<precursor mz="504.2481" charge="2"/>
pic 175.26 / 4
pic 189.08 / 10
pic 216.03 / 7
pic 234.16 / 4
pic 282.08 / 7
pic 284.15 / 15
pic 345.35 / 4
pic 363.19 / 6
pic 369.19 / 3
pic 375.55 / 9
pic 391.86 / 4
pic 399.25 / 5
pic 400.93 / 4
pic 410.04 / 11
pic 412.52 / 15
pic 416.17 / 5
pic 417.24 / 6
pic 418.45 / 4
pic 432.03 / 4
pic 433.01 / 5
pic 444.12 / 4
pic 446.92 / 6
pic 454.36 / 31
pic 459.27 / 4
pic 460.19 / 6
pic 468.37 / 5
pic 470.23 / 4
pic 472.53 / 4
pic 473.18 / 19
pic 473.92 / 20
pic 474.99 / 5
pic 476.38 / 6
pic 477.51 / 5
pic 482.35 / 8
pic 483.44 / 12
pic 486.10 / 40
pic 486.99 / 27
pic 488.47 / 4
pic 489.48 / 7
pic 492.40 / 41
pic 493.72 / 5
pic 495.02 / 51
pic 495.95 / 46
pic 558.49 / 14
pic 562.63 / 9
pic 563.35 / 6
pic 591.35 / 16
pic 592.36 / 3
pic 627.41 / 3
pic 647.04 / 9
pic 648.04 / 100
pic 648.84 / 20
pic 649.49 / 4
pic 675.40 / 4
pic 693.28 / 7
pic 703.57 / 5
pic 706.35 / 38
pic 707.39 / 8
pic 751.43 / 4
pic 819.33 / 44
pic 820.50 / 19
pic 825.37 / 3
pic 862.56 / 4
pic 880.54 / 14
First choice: TSIDVEESK (confidence 0.99)
Mods: none | Calculated monoisotopic mass: 1006.4819 Da | Matched intensity: 33% | Backbone bonds with an ion: 6 of 8 | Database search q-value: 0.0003 | Protein match: Methyl-accepting chemotaxis receptor,MCP family (tap, A0AB74R775) | Taxon: Clostridioides difficile | Neutral mass: 1006.482 Da
Fragment ions:
189.08 b2
234.16 y2
284.15 b3-H2O
363.19 y3
399.25 b4-H2O
417.24 b4
492.40 y4
495.02 parent-H2O(2+)
591.35 y5
592.36 y5 M+1
627.41 b6-H2O
706.35 y6
707.39 y6 M+1
819.33 y7
820.50 y7 M+1

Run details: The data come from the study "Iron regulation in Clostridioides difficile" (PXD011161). Sample from Clostridioides difficile 050-P50-2011. The sample: material: cells (cytoplasmic proteome); genotype: wild type; treatment: high iron; dose: 15 µM iron; time: exponential growth phase; medium: Clostridium difficile minimal medium (CDMM). Enzyme used for proteolysis: trypsin. Recorded with CID fragmentation (instrument: LTQ Orbitrap Elite). MS2 resolution: low (0.5 m/z tolerance).